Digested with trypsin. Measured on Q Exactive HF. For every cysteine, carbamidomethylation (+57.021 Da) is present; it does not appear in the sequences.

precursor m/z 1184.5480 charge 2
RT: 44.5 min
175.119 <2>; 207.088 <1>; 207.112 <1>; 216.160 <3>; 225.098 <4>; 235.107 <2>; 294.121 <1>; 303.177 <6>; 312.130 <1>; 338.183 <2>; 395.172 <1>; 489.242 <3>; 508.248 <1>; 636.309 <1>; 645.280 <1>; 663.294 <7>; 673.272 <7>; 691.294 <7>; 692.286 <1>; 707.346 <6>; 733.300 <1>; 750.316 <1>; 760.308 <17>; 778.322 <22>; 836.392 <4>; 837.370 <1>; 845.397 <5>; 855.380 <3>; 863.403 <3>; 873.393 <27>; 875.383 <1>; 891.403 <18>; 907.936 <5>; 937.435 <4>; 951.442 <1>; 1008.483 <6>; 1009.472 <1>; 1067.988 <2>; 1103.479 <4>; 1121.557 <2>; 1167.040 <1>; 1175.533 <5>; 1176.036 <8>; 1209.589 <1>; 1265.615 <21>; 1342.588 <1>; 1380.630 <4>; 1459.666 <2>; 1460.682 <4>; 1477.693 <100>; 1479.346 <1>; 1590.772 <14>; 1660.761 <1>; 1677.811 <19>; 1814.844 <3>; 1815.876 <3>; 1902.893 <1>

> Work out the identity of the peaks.
y1+ +R 175.119, y2+ +Q 303.177, y4+ +GE 489.242, y5+ +F 636.309, y6+ +A 707.346, y7+ +E 836.392, y8+ +T 937.435, y9+ +A 1008.483, y10+ +I 1121.557, y12+ +GS 1265.615, y13+ +D 1380.630, y14+ +P 1477.693, y15+ +I 1590.772, y16+ +S 1677.811, y17+ +H 1814.844, y17++ 907.936, y18++ +S 951.442, b2+ +AY 235.107, b6+ 691.294, b7+ +S 778.322, b8+ +I 891.403, b10+ +PD 1103.479, y14-H2O+ 1459.666, y14-NH3+ 1460.682, y16-NH3+ 1660.761, b6-H2O+ 673.272, b7-H2O+ 760.308, b8-H2O+ 873.393, a2+ 207.112, a6+ 663.294, a8+ 863.403, p-H2O++ 1175.533, p-NH3++ 1176.036, SH-H2O internal 207.088, SH internal 225.098, SHS-H2O internal 294.121, SHS internal 312.130, HSI internal 338.183

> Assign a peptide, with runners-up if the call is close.
1. AYMTSHSIPDGSIATEAFGEQR | very strong

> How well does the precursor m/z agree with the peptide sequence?
Theoretical m/z = 1184.5473, thus error = +0.6 ppm.

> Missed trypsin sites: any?
None were missed.